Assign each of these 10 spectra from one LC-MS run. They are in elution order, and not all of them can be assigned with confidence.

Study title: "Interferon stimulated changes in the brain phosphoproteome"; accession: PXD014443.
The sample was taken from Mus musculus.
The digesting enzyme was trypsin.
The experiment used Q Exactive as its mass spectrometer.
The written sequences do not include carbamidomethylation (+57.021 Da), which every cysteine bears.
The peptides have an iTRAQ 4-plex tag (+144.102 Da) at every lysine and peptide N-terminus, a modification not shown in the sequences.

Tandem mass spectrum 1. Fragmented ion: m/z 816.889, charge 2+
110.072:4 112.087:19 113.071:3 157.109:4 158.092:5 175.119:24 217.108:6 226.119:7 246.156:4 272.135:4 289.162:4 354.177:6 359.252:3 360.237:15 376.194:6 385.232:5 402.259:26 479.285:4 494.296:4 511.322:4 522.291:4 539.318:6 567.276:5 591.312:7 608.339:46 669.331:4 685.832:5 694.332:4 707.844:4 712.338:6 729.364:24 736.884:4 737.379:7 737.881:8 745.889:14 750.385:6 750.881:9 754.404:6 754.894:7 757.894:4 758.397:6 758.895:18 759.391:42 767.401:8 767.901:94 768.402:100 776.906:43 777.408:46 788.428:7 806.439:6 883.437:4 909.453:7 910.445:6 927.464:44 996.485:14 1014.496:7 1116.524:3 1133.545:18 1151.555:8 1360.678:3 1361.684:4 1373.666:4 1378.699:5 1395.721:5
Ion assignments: immonium H at 110.072, immonium R-NH3 at 112.087, y1-H2O at 157.109, y1-NH3 at 158.092, y1 at 175.119, internal PQ at 226.119, b1 at 246.156, y2-NH3 at 272.135, y2 at 289.162, internal PQQ at 354.177, y3 at 376.194, b2-NH3 at 385.232, b2 at 402.259, a3 at 511.322, b3-NH3 at 522.291, b3 at 539.318, y10-H3PO4++ at 567.276, b4-H3PO4 at 608.339, y6-NH3 at 712.338, y6 at 729.364, parent-H3PO4++ at 767.901, parent-H3PO4++ iso1 at 768.402, b6-H3PO4 at 806.439, y8-H2O at 909.453, y8-NH3 at 910.445, y8 at 927.464, y9-H3PO4 at 996.485, y10-H3PO4 at 1133.545, b11-H3PO4 at 1360.678, b11-H3PO4 iso1 at 1361.684
Top hit: TRHS[+79.9663]PTPQQSNR (99%)
Molecular formula: C60[13C]3H106N24[15N]O24P | Order taken from the database: P5-T6, P7-Q9

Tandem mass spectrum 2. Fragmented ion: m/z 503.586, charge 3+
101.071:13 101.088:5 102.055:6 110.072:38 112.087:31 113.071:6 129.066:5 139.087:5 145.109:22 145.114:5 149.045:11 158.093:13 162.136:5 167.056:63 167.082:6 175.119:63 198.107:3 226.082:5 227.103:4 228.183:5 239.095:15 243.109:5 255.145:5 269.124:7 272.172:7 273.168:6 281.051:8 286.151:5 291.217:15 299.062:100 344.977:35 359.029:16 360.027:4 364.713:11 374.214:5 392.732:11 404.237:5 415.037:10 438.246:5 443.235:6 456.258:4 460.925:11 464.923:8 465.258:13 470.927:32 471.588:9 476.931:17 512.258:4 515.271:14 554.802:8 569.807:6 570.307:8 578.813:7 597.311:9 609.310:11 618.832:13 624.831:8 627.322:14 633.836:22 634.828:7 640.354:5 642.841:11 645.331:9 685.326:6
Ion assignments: immonium Q at 101.071, immonium R-NH3 at 112.087, whole tag at 145.109, y1-NH3 at 158.093, y1 at 175.119, b1 at 273.168, y2-NH3 at 286.151, y3 at 374.214, b5++ at 392.732, y4-H3PO4 at 443.235, parent-H3PO4+++ at 470.927, b3 at 515.271, b9-H3PO4++ at 554.802, y10-H3PO4++ at 569.807, y10-H3PO4++ iso1 at 570.307, b10-H3PO4++ at 618.832, y6-H3PO4 at 627.322
Top hit: QNQLRPSS[+79.9663]AQR (80%); or QNQLRPS[+79.9663]SAQR (20%)

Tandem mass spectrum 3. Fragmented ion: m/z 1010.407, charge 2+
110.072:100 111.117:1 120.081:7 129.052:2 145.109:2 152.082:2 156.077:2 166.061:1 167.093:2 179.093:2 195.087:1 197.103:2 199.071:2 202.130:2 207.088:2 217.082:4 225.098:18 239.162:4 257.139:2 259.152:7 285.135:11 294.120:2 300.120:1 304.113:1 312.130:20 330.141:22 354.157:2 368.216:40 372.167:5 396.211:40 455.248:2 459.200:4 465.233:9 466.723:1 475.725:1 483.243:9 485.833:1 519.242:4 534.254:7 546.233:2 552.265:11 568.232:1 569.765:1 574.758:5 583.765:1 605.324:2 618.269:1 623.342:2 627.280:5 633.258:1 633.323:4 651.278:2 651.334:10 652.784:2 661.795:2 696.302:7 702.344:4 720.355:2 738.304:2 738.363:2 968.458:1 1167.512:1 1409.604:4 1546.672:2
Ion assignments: immonium H at 110.072, immonium F at 120.081, whole tag at 145.109, internal GH-CO at 167.093, internal GH at 195.087, internal HS-CO at 197.103, internal ES-H2O at 199.071, b1 at 202.130, internal HS-H2O at 207.088, internal ES at 217.082, internal HS at 225.098, internal FH-CO at 257.139, b2 at 259.152, internal FH at 285.135, internal SES at 304.113, y3-H2O at 312.130, y3 at 330.141, internal SFH-H2O at 354.157, a3 at 368.216, internal SFH at 372.167, b3 at 396.211, a4 at 455.248, y4-H2O at 459.200, b4-H2O at 465.233, b4 at 483.243, y5-H2O at 546.233, b5-H3PO4 at 552.265, b10-H2O++ at 568.232, y6-H2O at 633.258, y6 at 651.278, b6-H3PO4 at 651.334, y7 at 738.304, b7-H3PO4 at 738.363, b9-H3PO4 at 968.458
Top hit: GGHSS[+79.9663]VSTESESSSFHSS (65%); or GGHSSVS[+79.9663]TESESSSFHSS (20%); or GGHSSVST[+79.9663]ESESSSFHSS (5%); or GGHSSVSTES[+79.9663]ESSSFHSS (5%)

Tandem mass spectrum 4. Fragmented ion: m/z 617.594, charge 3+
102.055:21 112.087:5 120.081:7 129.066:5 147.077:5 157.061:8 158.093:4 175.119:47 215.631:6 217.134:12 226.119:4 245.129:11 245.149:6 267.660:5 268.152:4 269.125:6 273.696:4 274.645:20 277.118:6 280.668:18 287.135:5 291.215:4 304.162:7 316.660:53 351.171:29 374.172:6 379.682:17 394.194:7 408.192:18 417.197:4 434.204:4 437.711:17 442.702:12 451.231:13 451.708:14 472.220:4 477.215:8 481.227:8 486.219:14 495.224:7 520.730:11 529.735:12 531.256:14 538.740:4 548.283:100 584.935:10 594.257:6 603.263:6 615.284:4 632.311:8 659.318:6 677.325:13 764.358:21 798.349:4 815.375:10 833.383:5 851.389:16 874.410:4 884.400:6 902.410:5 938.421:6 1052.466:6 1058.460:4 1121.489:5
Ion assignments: immonium E at 102.055, immonium R-NH3 at 112.087, immonium F at 120.081, y1-NH3 at 158.093, y1 at 175.119, b2++ at 215.631, internal PF-CO at 217.134, y3++ at 226.119, internal PF at 245.129, y4++ at 274.645, internal FE at 277.118, y2-NH3 at 287.135, y2 at 304.162, b4++ at 316.660, b5-H3PO4++ at 351.171, y6-NH3++ at 374.172, b6-H3PO4++ at 379.682, b7-H3PO4++ at 408.192, y7-H2O++ at 417.197, y3-NH3 at 434.204, y3 at 451.231, b8-H3PO4++ at 451.708, b9-H3PO4++ at 495.224, y4-NH3 at 531.256, b10-H3PO4++ at 538.740, y4 at 548.283, parent-H3PO4+++ at 584.935, b11-H3PO4++ at 603.263, b4-NH3 at 615.284, b4 at 632.311, y5-H2O at 659.318, y5 at 677.325, y6 at 764.358, b7-H3PO4 at 815.375, y7-H2O at 833.383, y7 at 851.389, b8-H3PO4 at 902.410, y8 at 938.421, y10 at 1052.466, y11-H3PO4 at 1121.489
Top hit: ERSDS[+79.9663]GGSSSEPFER (99%)
Molecular formula: C68[13C]3H112N22[15N]O33P | Order taken from the database: E1-R2, S3-D4

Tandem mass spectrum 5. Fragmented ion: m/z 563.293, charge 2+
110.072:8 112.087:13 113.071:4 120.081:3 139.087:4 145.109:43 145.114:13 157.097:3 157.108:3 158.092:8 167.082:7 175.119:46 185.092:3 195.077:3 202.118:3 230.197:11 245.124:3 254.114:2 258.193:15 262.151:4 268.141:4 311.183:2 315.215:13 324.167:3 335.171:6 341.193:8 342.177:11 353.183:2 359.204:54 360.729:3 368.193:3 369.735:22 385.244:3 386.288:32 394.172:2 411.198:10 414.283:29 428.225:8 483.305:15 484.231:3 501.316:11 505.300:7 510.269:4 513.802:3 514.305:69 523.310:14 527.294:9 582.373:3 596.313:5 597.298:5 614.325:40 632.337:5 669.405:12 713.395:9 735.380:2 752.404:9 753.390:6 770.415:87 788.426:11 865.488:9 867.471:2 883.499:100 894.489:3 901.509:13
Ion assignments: immonium R-NH3 at 112.087, whole tag at 145.109, internal GV at 157.097, y1-H2O at 157.108, y1-NH3 at 158.092, internal PS-H2O at 167.082, y1 at 175.119, internal PS at 185.092, a1 at 230.197, y2-NH3 at 245.124, b1 at 258.193, y2 at 262.151, b2 at 315.215, y3-H2O at 341.193, y3-NH3 at 342.177, y3 at 359.204, a3 at 386.288, b3 at 414.283, y4-H3PO4 at 428.225, b4-H2O at 483.305, b4 at 501.316, parent-H3PO4++ at 514.305, y5-H3PO4 at 527.294, b5-H2O at 582.373, y6-H3PO4 at 614.325, b6-H3PO4 at 669.405, y7-H3PO4 at 713.395, y8-H3PO4 at 770.415
Top hit: LGVSVS[+79.9663]PSR (99%)
Molecular formula: C42[13C]3H81N13[15N]O17P | Order taken from the database: V5-S6

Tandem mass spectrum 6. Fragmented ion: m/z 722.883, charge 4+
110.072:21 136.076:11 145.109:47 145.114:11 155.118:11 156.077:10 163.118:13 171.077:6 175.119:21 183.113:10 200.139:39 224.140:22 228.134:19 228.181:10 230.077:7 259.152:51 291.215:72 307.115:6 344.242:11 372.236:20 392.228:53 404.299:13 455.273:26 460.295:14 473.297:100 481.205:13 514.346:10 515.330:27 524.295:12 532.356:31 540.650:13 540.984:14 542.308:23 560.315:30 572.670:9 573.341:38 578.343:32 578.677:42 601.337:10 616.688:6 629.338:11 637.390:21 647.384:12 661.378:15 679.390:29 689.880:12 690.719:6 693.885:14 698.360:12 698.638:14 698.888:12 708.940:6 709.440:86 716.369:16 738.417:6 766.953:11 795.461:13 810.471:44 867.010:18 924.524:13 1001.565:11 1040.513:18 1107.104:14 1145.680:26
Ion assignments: whole tag at 145.109, internal LN-CO at 200.139, internal LN at 228.134, internal ND at 230.077, b1 at 259.152, y1 at 291.215, a2 at 344.242, b2 at 372.236, y2 at 404.299, b3-H2O at 455.273, y5++ at 460.295, y8+++ at 473.297, y3-H2O at 514.346, y3-NH3 at 515.330, y3 at 532.356, y10+++ at 540.650, y10+++ iso1 at 540.984, b4-H2O at 542.308, b4 at 560.315, y7++ at 573.341, y11+++ at 578.343, y11+++ iso1 at 578.677, y12+++ at 616.688, b5-H3PO4 at 629.338, y4 at 647.384, y8++ at 709.440, b6-H3PO4 at 716.369, y9++ at 766.953, y10++ at 810.471, y11++ at 867.010, y12++ at 924.524, y7 at 1145.680
Top hit: NLTSS[+79.9663]SLNDISDKPEKDQLK (40%); or NLTSSS[+79.9663]LNDISDKPEKDQLK (40%); or NLT[+79.9663]SSSLNDISDKPEKDQLK (10%)

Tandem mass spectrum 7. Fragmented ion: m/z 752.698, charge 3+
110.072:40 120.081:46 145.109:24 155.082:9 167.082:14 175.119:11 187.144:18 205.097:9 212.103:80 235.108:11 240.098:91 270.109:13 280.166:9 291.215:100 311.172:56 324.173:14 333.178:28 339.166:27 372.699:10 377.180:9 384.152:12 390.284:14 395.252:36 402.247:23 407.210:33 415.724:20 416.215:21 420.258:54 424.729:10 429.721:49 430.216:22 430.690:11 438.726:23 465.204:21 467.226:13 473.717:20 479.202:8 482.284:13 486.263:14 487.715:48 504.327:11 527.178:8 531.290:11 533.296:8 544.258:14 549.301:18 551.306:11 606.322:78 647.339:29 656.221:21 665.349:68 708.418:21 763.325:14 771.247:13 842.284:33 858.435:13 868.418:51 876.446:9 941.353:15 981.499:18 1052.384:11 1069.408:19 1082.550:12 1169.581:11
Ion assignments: immonium H at 110.072, immonium F at 120.081, whole tag at 145.109, internal FG at 205.097, internal NP at 212.103, y1 at 291.215, b5-H3PO4++ at 333.178, b2 at 395.252, y2-H2O at 402.247, internal NLST at 416.215, y2 at 420.258, b6++ at 430.690, b7-H3PO4++ at 438.726, b7-NH3++ at 479.202, b3 at 482.284, b7++ at 487.715, y3-H2O at 531.290, b8++ at 544.258, y3 at 549.301, b4-H3PO4 at 551.306, y4 at 606.322, b5-H3PO4 at 665.349, b5 at 763.325, y6 at 868.418, b7-H3PO4 at 876.446, y7 at 981.499, y8 at 1082.550, y9 at 1169.581
Top hit: LHSS[+79.9663]NPNLSTLDFGEEK (95%)
Molecular formula: C89[13C]6H151N24[15N]2O35P | Order taken from the database: L1-H2, S4-N5, D12-F13

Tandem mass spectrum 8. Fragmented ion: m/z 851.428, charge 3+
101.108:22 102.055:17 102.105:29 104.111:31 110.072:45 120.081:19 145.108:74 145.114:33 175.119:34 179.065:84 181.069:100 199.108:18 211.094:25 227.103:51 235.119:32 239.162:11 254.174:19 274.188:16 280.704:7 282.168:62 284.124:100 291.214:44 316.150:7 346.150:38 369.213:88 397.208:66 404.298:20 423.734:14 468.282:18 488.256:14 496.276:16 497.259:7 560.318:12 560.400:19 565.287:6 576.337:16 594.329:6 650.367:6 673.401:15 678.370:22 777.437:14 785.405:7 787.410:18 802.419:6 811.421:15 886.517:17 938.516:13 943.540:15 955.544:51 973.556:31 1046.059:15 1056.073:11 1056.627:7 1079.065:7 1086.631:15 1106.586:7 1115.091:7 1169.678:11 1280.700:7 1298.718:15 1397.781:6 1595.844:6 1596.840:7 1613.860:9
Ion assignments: immonium E at 102.055, immonium H at 110.072, whole tag at 145.108, a1 at 254.174, y1-NH3 at 274.188, y3++ at 280.704, b1 at 282.168, internal PEG at 284.124, y1 at 291.214, internal VSE at 316.150, internal PEGI at 397.208, y2 at 404.298, b7-H2O++ at 423.734, b8-H2O++ at 488.256, internal PEGIV at 496.276, b8++ at 497.259, y3 at 560.400, b4 at 565.287, b5 at 678.370, b6 at 777.437, y6-H3PO4 at 886.517, y7-H3PO4 at 973.556, y8-H3PO4 at 1086.631
Top hit: HPEGIVSEVEM[+15.9949]LSS[+79.9663]QERIK (90%)
Molecular formula: C100[13C]6H179N28[15N]2O38PS | Order taken from the database: P2-G4, S7-E8, V9-E16

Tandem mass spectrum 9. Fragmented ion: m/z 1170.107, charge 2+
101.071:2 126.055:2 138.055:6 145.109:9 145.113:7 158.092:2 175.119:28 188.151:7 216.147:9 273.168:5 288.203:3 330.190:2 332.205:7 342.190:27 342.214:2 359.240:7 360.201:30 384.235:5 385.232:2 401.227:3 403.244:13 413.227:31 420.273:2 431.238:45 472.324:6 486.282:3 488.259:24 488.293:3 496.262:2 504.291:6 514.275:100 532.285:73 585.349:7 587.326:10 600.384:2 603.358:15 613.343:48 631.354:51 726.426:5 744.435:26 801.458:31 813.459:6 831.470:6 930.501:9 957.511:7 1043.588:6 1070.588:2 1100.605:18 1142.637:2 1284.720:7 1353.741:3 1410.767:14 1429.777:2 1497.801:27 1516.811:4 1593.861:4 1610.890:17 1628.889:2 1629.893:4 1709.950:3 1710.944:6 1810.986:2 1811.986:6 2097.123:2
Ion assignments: immonium Q at 101.071, whole tag at 145.109, y1-NH3 at 158.092, y1 at 175.119, a1 at 188.151, b1 at 216.147, b2 at 273.168, y2 at 288.203, a3 at 332.205, b3-H2O at 342.190, y3-NH3 at 342.214, y3 at 359.240, b3 at 360.201, a4 at 403.244, b4-H2O at 413.227, b4 at 431.238, y4 at 472.324, a5 at 504.291, b5-H2O at 514.275, b5 at 532.285, y5 at 600.384, a6 at 603.358, b6-H2O at 613.343, b6 at 631.354, b7-H2O at 726.426, b7 at 744.435, y8 at 801.458, b8-H2O at 813.459, b8 at 831.470, y9 at 930.501, b10-H3PO4 at 957.511, y10 at 1043.588, b11-H3PO4 at 1070.588, y11 at 1100.605, y13 at 1284.720, y14-H3PO4 at 1353.741, y15-H3PO4 at 1410.767, b16-H3PO4 at 1497.801, y17-H3PO4 at 1610.890, y18-H3PO4 at 1709.950
Top hit: AGSATVLSGS[+79.9663]IAGLEGGSQLALR (99%)
Molecular formula: C93[13C]3H168N28[15N]O36P | Order taken from the database: G9-S10, I11-A12, G16-S18

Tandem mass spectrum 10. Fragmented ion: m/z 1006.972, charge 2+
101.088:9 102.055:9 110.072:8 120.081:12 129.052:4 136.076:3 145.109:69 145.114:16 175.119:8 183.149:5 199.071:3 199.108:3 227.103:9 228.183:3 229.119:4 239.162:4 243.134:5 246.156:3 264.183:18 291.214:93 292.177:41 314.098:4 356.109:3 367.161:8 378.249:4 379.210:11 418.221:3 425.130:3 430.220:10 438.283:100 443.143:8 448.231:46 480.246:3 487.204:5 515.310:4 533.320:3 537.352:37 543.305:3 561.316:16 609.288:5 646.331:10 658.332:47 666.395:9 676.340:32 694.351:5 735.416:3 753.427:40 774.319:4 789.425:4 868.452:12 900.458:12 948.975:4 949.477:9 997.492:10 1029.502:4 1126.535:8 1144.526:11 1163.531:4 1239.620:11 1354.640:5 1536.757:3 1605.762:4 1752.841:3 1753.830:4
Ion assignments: immonium E at 102.055, immonium F at 120.081, whole tag at 145.109, internal LD at 229.119, internal LE at 243.134, a1 at 264.183, y1 at 291.214, b1 at 292.177, b2 at 379.210, y2 at 438.283, b3-H3PO4 at 448.231, internal DLEE at 487.204, y3 at 537.352, b4-H3PO4 at 561.316, y4 at 666.395, b5-H3PO4 at 676.340, y5-H2O at 735.416, y5 at 753.427, b5 at 774.319, b6-H3PO4 at 789.425, y6 at 868.452, y7 at 997.492, y8 at 1126.535, y9 at 1239.620, y10 at 1354.640, y12-H3PO4 at 1536.757
Top hit: FSS[+79.9663]LDLEEDSEVFK (99%)
Molecular formula: C81[13C]6H134N17[15N]2O33P | Order taken from the database: S3-L4